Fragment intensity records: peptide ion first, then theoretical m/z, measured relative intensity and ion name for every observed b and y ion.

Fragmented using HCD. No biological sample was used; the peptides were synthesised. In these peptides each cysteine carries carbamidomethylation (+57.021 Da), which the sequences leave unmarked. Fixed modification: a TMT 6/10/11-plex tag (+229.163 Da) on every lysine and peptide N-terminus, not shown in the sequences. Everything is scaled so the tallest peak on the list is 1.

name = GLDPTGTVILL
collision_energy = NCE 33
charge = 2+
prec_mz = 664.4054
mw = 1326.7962
132.102; 0.10 y1
245.186; 0.51 y2
358.270; 0.03 y3
400.276; 0.03 b2
515.303; 0.51 b3
612.355; 0.06 b4
713.403; 0.14 b5
770.425; 0.20 b6
871.472; 0.61 b7
970.541; 1.00 b8
1083.625; 0.50 b9
END

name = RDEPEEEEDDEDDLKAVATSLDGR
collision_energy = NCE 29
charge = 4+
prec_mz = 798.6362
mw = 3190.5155
175.119; 0.08 y1
232.140; 1.00 y2
251.153; 0.22 b2^2+
315.674; 0.40 b3^2+
428.722; 0.15 b5^2+
493.243; 0.23 b6^2+
501.298; 0.10 b2
547.283; 0.05 y5
557.764; 0.22 b7^2+
622.286; 0.15 b8^2+
623.869; 0.09 y10^2+
630.341; 0.07 b3
648.331; 0.10 y6
679.799; 0.33 b9^2+
680.411; 0.58 y11^2+
719.368; 0.28 y7
737.313; 0.32 b10^2+
737.925; 0.29 y12^2+
768.357; 0.17 b15^3+
792.036; 0.15 b16^3+
795.438; 0.12 y13^2+
801.834; 0.10 b11^2+
818.437; 0.12 y8
825.059; 0.22 b17^3+
848.738; 0.12 b18^3+
856.436; 0.04 b5
859.347; 0.24 b12^2+
859.960; 0.14 y14^2+
882.420; 0.04 b19^3+
889.474; 0.19 y9
916.861; 0.37 b13^2+
973.403; 0.04 b14^2+
974.987; 0.18 y16^2+
987.468; 0.42 b22^3+
1006.475; 0.05 b23^3+
1039.508; 0.10 y17^2+
1104.029; 0.11 y18^2+
1187.550; 0.07 b16^2+
1237.085; 0.06 b17^2+
1281.598; 0.11 y21^2+
1346.120; 0.05 y22^2+
1403.633; 0.04 y23^2+
END

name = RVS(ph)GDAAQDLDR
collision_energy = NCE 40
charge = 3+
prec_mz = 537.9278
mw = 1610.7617
175.119; 1.00 y1
193.639; 0.29 b1^2+
243.174; 0.04 b2^2+
290.146; 0.09 y2
326.673; 0.03 b3^2+
386.271; 0.05 b1
403.230; 0.59 y3
412.697; 0.24 b5^2+
448.215; 0.09 b6^2+
483.734; 0.07 b7^2+
518.257; 0.26 y4
605.277; 0.04 b9^2+
646.315; 0.21 y5
717.353; 0.22 y6
788.390; 0.30 y7
903.417; 0.02 y8
960.438; 0.06 y9
END

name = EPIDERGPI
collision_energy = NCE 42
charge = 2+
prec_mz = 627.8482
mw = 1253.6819
229.155; 0.43 y2
286.176; 0.14 y3
359.213; 0.88 b1
442.277; 0.19 y4
448.745; 0.01 y8^2+
456.266; 0.10 b2
485.264; 0.12 b6^2+
513.775; 0.02 b7^2+
562.301; 0.02 b8^2+
569.350; 0.11 b3
571.320; 1.00 y5
684.377; 0.49 b4
686.347; 0.09 y6
799.431; 0.02 y7
813.419; 0.09 b5
896.484; 0.30 y8
1026.542; 0.01 b7
END

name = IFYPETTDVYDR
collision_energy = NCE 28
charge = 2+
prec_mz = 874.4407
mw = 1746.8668
175.119; 0.97 y1
290.146; 0.05 y2
343.254; 1.00 b1
453.209; 0.06 y3
490.323; 0.74 b2
548.251; 0.05 y9^2+
552.278; 0.96 y4
653.386; 0.96 b3
667.305; 0.05 y5
750.439; 0.02 b4
768.352; 0.04 y6
869.400; 0.18 y7
879.481; 0.18 b5
980.529; 0.04 b6
998.443; 0.03 y8
1081.577; 0.03 b7
1095.495; 0.57 y9
1196.604; 0.35 b8
1258.559; 0.20 y10
1295.672; 0.06 b9
1405.627; 0.32 y11
1458.735; 0.02 b10
1573.762; 0.11 b11
END

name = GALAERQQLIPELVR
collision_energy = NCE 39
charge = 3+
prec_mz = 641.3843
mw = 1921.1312
175.119; 1.00 y1
274.187; 0.06 y2
287.192; 0.08 b1
307.187; 0.10 y5^2+
358.229; 0.17 b2
387.271; 0.38 y3
414.250; 0.24 b6^2+
471.313; 0.28 b3
478.280; 0.08 b7^2+
516.314; 0.04 y4
542.350; 0.25 b4
598.851; 0.50 b9^2+
613.367; 0.68 y5
626.380; 0.17 y10^2+
655.393; 0.57 b10^2+
671.393; 0.24 b5
690.902; 0.02 y11^2+
703.919; 0.04 b11^2+
726.451; 0.18 y6
768.441; 0.54 b12^2+
782.962; 0.03 y13^2+
818.481; 0.03 y14^2+
824.983; 0.13 b13^2+
827.494; 0.02 b6
839.535; 0.12 y7
874.517; 0.07 b14^2+
967.594; 0.07 y8
1095.652; 0.08 y9
1196.695; 0.01 b9
1309.779; 0.03 b10
END

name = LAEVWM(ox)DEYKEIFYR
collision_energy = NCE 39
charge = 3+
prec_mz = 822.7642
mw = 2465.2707
175.119; 0.57 y1
338.182; 0.11 y2
343.254; 0.62 b1
414.291; 0.35 b2
485.251; 0.18 y3
542.821; 0.07 y6^2+
543.334; 1.00 b3
598.335; 0.27 y4
624.353; 0.24 y7^2+
642.402; 0.79 b4
688.874; 0.86 y8^2+
727.377; 0.11 y5
746.388; 0.14 y9^2+
828.482; 0.23 b5
870.458; 0.03 b10^2+
912.945; 0.03 y11^2+
934.979; 0.05 b11^2+
1084.635; 0.03 y6
1090.544; 0.05 b7
1247.699; 0.03 y7
1376.741; 0.05 y8
1491.768; 0.04 y9
END

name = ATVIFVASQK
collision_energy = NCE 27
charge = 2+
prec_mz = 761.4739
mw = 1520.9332
301.207; 0.01 b1
376.276; 0.01 y1
402.255; 0.01 b2
501.323; 0.01 b3
504.334; 0.01 y2
591.366; 0.01 y3
614.407; 0.01 b4
662.403; 0.01 y4
761.472; 1.00 y5
860.544; 0.01 b6
908.540; 0.01 y6
931.581; 0.01 b7
1018.613; 0.01 b8
1021.624; 0.01 y7
1120.693; 0.01 y8
1146.672; 0.01 b9
1221.740; 0.01 y9
END